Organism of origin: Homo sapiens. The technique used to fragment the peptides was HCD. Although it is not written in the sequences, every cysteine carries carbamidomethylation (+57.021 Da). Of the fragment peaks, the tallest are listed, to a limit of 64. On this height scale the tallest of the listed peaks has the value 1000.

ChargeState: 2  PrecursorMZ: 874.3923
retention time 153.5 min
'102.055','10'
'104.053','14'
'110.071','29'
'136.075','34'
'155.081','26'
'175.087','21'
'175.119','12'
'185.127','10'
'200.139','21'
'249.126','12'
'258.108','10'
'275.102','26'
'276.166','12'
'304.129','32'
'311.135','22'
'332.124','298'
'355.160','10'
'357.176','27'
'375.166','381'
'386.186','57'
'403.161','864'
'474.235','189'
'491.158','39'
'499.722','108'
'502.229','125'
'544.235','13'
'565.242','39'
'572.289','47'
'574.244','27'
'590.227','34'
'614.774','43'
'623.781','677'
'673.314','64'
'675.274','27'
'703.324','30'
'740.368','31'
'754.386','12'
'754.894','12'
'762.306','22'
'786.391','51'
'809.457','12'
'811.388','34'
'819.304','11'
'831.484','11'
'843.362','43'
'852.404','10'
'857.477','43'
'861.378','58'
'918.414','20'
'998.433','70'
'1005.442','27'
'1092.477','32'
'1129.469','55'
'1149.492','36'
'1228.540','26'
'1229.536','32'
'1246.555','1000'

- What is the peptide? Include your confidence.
  (-17.03)-QYGAVPGSSSQMSVHMV
How sure: 0.99
Not ruled out: none

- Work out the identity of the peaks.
  y12 (1246.555), b4 (403.161), y12^2 (623.781), a4 (375.166), b3 (332.124), a5 (474.235), b5 (502.229), y13^2 (673.314), y3 (386.186), y5 (572.289), y12-H2O^2 (614.774), y11 (1149.492), immonium Y (136.075), y10 (1092.477), a3 (304.129), y12-NH3 (1229.536), y6 (703.324), immonium H (110.071), y9 (1005.442), b2 (275.102), y12-H2O (1228.540), int PG (155.081), y8 (918.414), immonium M (104.053), int PGSSSQ (544.235), y2 (249.126)

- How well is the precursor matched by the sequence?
  The calculated value is m/z 874.3925, and the resulting error is -0.3 ppm.

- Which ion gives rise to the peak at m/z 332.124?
  The annotation at m/z 332.124 is b3, which stands for the first 3 residues (QYG), charge 1+.

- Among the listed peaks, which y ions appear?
  y2, y3, y5, y6, y8, y9, y10, y11, y12 and y13.